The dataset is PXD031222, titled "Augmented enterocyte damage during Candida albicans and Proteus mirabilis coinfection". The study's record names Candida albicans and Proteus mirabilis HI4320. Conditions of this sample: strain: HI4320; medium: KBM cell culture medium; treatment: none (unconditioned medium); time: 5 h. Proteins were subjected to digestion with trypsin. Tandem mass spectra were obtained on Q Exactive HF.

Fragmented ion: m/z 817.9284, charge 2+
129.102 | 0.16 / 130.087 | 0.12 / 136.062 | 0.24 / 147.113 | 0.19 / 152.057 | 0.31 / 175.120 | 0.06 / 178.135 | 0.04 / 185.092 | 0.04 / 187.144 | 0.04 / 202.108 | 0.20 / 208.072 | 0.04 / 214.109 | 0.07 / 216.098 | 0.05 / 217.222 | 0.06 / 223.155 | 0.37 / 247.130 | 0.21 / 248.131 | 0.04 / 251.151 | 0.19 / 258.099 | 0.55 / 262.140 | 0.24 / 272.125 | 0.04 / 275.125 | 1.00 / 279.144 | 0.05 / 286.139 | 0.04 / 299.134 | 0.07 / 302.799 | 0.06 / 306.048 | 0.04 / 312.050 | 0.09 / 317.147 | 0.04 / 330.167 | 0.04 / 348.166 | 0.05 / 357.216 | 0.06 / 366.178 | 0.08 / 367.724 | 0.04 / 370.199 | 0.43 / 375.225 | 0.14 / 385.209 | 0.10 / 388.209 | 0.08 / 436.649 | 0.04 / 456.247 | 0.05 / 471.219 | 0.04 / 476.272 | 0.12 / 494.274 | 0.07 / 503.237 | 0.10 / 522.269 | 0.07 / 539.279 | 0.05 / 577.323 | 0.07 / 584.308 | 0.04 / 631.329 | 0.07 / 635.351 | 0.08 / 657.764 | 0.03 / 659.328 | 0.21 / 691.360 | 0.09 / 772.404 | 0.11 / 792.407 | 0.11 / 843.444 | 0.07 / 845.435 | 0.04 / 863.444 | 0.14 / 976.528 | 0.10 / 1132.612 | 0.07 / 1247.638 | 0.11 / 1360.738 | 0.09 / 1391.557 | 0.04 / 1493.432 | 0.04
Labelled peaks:
| m/z | ion |
|---|---|
| 147.113 | y_1 |
| 262.140 | y_2 |
| 375.225 | y_3 |
| 476.272 | y_4 |
| 577.323 | y_5 |
| 691.360 | y_6 |
| 792.407 | y_7 |
| 863.444 | y_8 |
| 976.528 | y_9 |
| 1132.612 | y_11 |
| 1247.638 | y_12 |
| 1360.738 | y_13 |
| 275.125 | b_2 |
| 388.209 | b_3 |
| 503.237 | b_4 |
| 659.328 | b_6 |
| 772.404 | b_7 |
| 843.444 | b_8 |
| 129.102 | y_1-H2O |
| 130.087 | y_1-NH3 |
| 357.216 | y_3-H2O |
| 845.435 | y_8-H2O |
| 370.199 | b_3-H2O |
| 247.130 | a_2 |
| 631.329 | a_6 |
| 216.098 | internal TN |
| 223.155 | internal HI-CO |
| 251.151 | internal HI |
| 272.125 | internal DGV |
| 286.139 | internal IDG |
| 299.134 | internal TNT-H2O |
| 317.147 | internal TNT |
| 330.167 | internal TLD |
| 366.178 | internal HID |
| 385.209 | internal IDGV |
Best match: HHIDGVIATNTTLDK
Probability correct: 99%
Modifications: none | Precursor error: -0.1 ppm | Backbone bonds with an ion: 12 of 14